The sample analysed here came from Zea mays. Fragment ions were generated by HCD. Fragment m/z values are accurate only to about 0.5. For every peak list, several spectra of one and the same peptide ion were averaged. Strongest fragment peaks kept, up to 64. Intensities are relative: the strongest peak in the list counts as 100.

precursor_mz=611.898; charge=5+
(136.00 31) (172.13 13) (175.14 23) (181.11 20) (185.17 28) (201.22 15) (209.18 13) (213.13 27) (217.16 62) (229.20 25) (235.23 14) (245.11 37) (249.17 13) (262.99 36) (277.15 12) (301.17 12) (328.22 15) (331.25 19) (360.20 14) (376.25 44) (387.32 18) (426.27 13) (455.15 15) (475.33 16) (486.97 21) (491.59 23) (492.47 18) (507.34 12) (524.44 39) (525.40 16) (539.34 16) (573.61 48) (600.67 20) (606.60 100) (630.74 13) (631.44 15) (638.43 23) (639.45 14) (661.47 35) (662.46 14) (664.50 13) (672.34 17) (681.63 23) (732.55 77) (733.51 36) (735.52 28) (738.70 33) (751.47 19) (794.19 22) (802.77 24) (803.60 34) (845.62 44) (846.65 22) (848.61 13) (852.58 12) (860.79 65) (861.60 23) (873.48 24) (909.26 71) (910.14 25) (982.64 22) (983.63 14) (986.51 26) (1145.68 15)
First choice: FDLVYIMIDEPDENTDYHIAHHIVR (99%)
Modifications: none; Monoisotopic mass: 3054.4546 Da; Explained intensity: 56%; Cleavages seen: 16 of 24; Order not shown by the fragments: F1-L3, M7-E10, D12-E13, T15-D16, I23-V24
Peak labels: 606.60 y15^3; 732.55 y6; 909.26 y15^2; 860.79 y14^2; 573.61 y9^2; 376.25 b3; 845.62 y7; 524.44 y4; 262.99 y4^2 or b2; 733.51 y6+i; 661.47 y5; 738.70 y12^2; 136.00 immonium Y; 681.63 y11^2; 175.14 y1; 638.43 b5; 846.65 y7+i; 982.64 y8; 751.47 b6; 331.25 y5^2; 387.32 y3; 525.40 y4+i; 475.33 b4; 1145.68 y9; 662.46 y5+i; 983.63 y8+i; 235.23 a2; 507.34 y4-NH3